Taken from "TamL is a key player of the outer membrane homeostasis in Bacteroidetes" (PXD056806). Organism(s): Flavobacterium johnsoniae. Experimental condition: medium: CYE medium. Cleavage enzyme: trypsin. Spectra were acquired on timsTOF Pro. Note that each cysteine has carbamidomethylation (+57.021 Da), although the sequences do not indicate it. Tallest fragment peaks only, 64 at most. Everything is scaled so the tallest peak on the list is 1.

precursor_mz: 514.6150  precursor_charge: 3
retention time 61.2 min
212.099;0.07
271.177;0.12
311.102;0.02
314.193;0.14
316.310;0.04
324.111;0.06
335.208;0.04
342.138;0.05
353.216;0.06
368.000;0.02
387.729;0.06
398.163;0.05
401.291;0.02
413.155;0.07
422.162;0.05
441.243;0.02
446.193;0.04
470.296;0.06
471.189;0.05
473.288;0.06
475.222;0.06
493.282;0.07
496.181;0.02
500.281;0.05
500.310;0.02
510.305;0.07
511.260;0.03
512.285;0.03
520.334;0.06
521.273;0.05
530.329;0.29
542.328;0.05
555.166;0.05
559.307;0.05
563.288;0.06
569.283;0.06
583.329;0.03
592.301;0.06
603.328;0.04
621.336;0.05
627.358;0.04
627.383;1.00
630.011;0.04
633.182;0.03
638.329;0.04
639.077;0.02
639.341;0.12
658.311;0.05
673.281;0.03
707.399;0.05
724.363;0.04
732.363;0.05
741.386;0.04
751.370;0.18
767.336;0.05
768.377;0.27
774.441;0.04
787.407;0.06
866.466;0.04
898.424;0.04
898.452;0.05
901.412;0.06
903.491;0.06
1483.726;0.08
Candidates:
1. [-18.0106]-EKLGTQEFPEILR 0.70
Annotated peaks: y3 = 401.291 | y4 = 530.329 | y5 = 627.383 | y5 2+ = 314.193 | y6 = 774.441 | y6 2+ = 387.729 | y7 = 903.491 | b3 = 353.216 | b6 = 639.341 | b7 = 768.377 | y2-NH3 = 271.177 | y12-NH3 2+ = 707.399 | b3-H2O = 335.208 | b5-H2O = 493.282 | b6-H2O = 621.336 | b7-NH3 = 751.370 | b8-NH3 = 898.424